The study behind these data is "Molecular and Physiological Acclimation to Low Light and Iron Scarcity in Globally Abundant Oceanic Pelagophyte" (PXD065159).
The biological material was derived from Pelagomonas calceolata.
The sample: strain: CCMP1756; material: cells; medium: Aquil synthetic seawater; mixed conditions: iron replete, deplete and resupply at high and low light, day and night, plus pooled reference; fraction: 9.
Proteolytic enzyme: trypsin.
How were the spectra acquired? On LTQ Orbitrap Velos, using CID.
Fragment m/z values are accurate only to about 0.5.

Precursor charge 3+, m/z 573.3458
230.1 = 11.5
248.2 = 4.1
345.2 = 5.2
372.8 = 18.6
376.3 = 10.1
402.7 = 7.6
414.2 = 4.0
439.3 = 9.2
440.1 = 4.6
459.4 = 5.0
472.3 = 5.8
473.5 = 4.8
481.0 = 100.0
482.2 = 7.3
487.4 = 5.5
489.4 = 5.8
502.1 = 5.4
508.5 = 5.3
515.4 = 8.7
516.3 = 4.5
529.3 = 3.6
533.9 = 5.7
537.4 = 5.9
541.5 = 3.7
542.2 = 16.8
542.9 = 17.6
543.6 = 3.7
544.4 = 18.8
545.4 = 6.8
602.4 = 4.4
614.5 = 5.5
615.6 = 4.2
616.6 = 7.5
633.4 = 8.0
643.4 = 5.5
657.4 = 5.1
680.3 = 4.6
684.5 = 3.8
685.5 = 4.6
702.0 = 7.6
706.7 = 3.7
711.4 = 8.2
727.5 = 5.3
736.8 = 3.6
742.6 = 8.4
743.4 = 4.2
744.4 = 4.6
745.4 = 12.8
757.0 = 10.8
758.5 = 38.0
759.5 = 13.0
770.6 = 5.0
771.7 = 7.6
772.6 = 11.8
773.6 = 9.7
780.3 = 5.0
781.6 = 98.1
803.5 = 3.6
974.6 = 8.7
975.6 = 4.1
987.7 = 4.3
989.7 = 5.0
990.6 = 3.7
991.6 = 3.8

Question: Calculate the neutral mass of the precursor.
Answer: With 1.00728 as the proton mass, (m/z − 1.00728) × 3 = 1717.016 Da.

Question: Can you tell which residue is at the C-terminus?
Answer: Arginine, symbol R.

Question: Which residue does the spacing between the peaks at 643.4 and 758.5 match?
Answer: The gap comes to 115.1. The residue that fits is aspartate (D), residue mass 115.0.

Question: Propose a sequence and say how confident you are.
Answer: [TMT6plex]-SGIGVDSELVK[TMT6plex]R [0.98]

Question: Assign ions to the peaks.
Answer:
* 372.8 = y4++
* 481.0 = y6++
* 616.6 = y9++
* 487.4 = b3+
* 643.4 = b5+
* 758.5 = b6+
* 974.6 = b8+
* 772.6 = b11++
* 515.4 = y2-NH3+
* 459.4 = a3+
* 544.4 = b4+ or b9++
* 759.5 = b6+ iso1
* 975.6 = b8+ iso1